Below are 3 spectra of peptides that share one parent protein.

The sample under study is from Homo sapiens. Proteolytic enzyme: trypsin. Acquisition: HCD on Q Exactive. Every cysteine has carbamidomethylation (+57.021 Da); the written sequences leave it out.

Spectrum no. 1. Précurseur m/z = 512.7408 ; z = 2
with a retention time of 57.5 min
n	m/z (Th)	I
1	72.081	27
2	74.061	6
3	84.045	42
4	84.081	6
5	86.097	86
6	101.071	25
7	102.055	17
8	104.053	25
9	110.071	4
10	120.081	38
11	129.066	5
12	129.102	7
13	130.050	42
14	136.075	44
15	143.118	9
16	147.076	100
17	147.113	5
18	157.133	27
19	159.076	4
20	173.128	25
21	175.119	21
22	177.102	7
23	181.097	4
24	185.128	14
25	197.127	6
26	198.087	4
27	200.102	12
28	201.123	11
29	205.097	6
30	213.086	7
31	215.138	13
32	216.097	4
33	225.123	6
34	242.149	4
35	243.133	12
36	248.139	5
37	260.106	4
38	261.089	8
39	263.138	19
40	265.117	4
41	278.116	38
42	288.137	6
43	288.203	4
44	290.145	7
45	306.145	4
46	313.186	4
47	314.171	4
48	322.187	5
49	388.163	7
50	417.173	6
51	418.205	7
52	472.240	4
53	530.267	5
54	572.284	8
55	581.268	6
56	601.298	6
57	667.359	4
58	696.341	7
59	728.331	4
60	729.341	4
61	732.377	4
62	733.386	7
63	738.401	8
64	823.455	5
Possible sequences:
1) FGTELAQMQ (95%)
Ion assignments:
74.06	immonium T
84.05	immonium E-H2O
86.10	immonium L/I
101.07	immonium Q
102.06	immonium E
104.05	immonium M
120.08	immonium F
129.07	y1-H2O+
130.05	y1-NH3+
147.08	y1+
157.13	internal-LA-CO
159.08	internal-GT
177.10	a2+
185.13	internal-LA
200.10	internal-AQ
205.10	b2+
215.14	internal-EL-CO
225.12	internal-EL-H2O
243.13	internal-EL
260.11	y2-H2O+
261.09	y2-NH3+
278.12	y2+
288.14	b3-H2O+
306.15	b3+
313.19	internal-LAQ
314.17	internal-ELA
388.16	y3-H2O+
417.17	b4-H2O+
530.27	b5-H2O+
601.30	b6-H2O+

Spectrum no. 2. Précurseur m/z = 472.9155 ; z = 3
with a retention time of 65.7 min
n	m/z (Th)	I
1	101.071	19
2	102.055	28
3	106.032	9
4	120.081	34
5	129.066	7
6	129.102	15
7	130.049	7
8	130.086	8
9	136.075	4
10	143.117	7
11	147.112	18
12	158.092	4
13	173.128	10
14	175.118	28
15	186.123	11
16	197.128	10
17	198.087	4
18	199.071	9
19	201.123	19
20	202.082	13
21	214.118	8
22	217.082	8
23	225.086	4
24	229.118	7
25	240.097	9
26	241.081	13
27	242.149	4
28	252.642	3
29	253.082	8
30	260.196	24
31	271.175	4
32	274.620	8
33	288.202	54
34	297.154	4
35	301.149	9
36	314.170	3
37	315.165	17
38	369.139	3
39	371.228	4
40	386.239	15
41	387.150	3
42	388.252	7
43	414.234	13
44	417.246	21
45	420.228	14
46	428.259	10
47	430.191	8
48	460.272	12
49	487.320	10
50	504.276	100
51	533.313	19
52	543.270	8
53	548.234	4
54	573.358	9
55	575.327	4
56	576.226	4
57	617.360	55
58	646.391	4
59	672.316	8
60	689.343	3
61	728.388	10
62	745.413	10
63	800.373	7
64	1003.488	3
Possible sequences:
1) ISNVEEQLSEIR (99%)
Ion assignments:
101.07	immonium Q
102.06	immonium E
158.09	y1-NH3+
173.13	a2+
175.12	y1+
186.12	internal-NV-CO
199.07	internal-SE-H2O
201.12	b2+
202.08	internal-SN
214.12	internal-NV
217.08	internal-SE
229.12	internal-VE
242.15	internal-QL
252.64	y4++
271.18	y2-NH3+
288.20	y2+
297.15	b3-H2O+
301.15	internal-SNV
315.17	b3+
369.14	internal-EEQ-H2O
386.24	a4+
387.15	internal-EEQ
414.23	b4+
417.25	y3+
430.19	internal-SNVE
504.28	y4+
543.27	b5+
617.36	y5+
672.32	b6+
728.39	y6-NH3+
745.41	y6+
800.37	b7+

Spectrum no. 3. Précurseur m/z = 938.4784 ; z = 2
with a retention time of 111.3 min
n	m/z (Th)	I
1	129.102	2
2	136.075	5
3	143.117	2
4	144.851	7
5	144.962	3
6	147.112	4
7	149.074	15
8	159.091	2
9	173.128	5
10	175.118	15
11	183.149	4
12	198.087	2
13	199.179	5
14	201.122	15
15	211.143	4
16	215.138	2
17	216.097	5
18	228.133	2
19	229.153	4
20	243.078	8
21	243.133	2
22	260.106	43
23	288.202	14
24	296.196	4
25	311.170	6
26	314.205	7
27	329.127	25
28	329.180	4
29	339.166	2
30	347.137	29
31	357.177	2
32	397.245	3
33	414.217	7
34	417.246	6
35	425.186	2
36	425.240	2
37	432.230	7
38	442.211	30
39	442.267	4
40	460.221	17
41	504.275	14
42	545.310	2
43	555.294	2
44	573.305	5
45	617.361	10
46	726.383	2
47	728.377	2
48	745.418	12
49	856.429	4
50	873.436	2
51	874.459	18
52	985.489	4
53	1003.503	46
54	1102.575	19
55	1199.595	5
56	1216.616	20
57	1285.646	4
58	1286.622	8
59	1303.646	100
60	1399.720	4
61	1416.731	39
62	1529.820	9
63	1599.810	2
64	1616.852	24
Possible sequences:
1) MQSLISNVEEQLSEIR (99%)
Ion assignments:
173.13	internal-SL-CO
175.12	y1+
198.09	internal-QS-H2O
201.12	internal-SL
215.14	internal-EI-CO
216.10	internal-QS
243.08	b2-NH3+
243.13	internal-EI
260.11	b2+
288.20	y2+
296.20	internal-SLI-H2O
311.17	internal-QSL-H2O
314.21	internal-SLI
329.13	b3-H2O+
329.18	internal-QSL
347.14	b3+
417.25	y3+
442.21	b4-H2O+
442.27	internal-QSLI
460.22	b4+
504.28	y4+
545.31	a5+
555.29	b5-H2O+
573.31	b5+
617.36	y5+
745.42	y6+
856.43	b8-NH3+
874.46	y7+
985.49	y8-H2O+
1003.50	y8+
1102.58	y9+
1199.60	y10-NH3+
1216.62	y10+
1285.65	y11-H2O+
1286.62	y11-NH3+
1303.65	y11+
1416.73	y12+
1529.82	y13+
1599.81	y14-NH3+
1616.85	y14+

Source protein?
Keratin, type I cuticular Ha8 (KRT38, O76015).

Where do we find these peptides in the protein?
FGTELAQMQ (355-363), MQSLISNVEEQLSEIR (362-377), ISNVEEQLSEIR (366-377).

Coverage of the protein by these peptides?
The peptides include 23 of the 456 residues of the protein (5%).